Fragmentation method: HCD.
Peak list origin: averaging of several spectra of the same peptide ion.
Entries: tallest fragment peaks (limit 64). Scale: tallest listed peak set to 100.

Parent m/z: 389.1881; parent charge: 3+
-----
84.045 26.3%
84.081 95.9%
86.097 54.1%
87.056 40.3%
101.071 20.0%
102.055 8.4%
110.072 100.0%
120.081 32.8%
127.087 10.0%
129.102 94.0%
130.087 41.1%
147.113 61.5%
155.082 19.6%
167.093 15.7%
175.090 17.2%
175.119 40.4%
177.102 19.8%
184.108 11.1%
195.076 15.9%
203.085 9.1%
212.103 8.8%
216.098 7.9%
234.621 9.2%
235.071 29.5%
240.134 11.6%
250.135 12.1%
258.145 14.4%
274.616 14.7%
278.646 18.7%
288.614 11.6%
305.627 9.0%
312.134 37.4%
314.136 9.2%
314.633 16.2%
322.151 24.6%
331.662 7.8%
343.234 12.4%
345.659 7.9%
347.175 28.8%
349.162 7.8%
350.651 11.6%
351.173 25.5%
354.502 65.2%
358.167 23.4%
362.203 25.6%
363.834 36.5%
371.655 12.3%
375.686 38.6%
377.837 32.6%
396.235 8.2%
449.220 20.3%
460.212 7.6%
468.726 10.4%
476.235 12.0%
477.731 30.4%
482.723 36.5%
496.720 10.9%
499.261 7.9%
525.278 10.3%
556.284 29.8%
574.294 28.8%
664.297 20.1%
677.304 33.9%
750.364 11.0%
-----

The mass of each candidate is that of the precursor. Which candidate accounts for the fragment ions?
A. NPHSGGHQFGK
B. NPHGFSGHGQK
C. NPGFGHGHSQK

C fits best. Counting the matched b and y ions gives 6 for A, 5 for B and 12 for C.

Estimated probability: 0.99
Peak identities:
- 84.045: Imm-Q-NH3
- 84.081: Imm-K-NH3
- 87.056: a(1)
- 101.071: Imm-Q
- 110.072: Imm-H
- 120.081: Imm-F
- 129.102: y(1)-H2O
- 130.087: y(1)-NH3
- 147.113: y(1)
- 184.108: a(2)
- 195.076: b(2)-NH3
- 212.103: b(2)
- 250.135: y(4)++
- 258.145: y(2)-NH3
- 278.646: y(5)++
- 347.175: y(6)++
- 351.173: y(10)+++
- 362.203: y(3)
- 375.686: y(7)++
- 449.220: y(8)++
- 468.726: y(9)-H2O++
- 477.731: y(9)++
- 499.261: y(4)
- 556.284: y(5)
- 750.364: y(7)